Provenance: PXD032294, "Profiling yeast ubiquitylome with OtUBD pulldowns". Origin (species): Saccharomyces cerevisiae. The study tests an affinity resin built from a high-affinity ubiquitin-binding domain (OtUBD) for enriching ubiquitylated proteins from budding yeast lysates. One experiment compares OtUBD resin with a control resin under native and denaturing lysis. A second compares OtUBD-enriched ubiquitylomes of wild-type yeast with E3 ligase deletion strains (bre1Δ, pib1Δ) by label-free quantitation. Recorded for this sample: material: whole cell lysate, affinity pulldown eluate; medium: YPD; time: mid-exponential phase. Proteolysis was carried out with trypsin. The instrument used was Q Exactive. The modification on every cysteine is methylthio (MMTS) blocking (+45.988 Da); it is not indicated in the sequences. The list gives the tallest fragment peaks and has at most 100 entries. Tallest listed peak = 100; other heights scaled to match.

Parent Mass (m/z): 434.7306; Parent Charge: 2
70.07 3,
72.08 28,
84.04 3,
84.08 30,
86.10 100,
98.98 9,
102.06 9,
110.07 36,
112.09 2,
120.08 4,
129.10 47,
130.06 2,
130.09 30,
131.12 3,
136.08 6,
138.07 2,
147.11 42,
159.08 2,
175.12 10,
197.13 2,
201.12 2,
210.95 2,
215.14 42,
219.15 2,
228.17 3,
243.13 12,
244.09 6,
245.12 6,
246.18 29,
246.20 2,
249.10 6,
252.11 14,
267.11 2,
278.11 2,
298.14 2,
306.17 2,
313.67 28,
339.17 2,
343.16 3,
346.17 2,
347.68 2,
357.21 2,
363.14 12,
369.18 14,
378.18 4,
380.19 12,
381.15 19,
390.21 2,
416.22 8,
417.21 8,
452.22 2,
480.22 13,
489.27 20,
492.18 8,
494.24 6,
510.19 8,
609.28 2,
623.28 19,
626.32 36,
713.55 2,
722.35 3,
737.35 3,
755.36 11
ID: LEHNEVK
Estimated probability: 99%
Calculated mass: 867.4450 Da; Precursor error: +1.9 ppm; Intensity explained: 86%; Cleavages seen: 6 of 6; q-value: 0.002; Cleavage: one end was not made by the enzyme; Order taken from the database: none
What each peak is: 147.11 y1; 246.18 y2; 489.27 y4; 626.32 y5; 313.67 y5^2+; 755.36 y6; 243.13 b2; 380.19 b3; 494.24 b4; 623.28 b5; 722.35 b6; 129.10 y1-18; 130.09 y1-17; 228.17 y2-18; 357.21 y3-18; 737.35 y6-18; 369.18 y6-18^2+; 215.14 a2; 244.09 NE internal; 249.10 EH-18 internal; 252.11 HN internal; 267.11 EH internal; 343.16 NEV internal; 363.14 EHN-18 internal; 381.15 EHN internal; 480.22 HNEV internal; 510.19 EHNE internal; 72.08 imm. V; 84.04 imm. E-18; 84.08 imm. K-17; 86.10 imm. L/I; 102.06 imm. E; 110.07 imm. H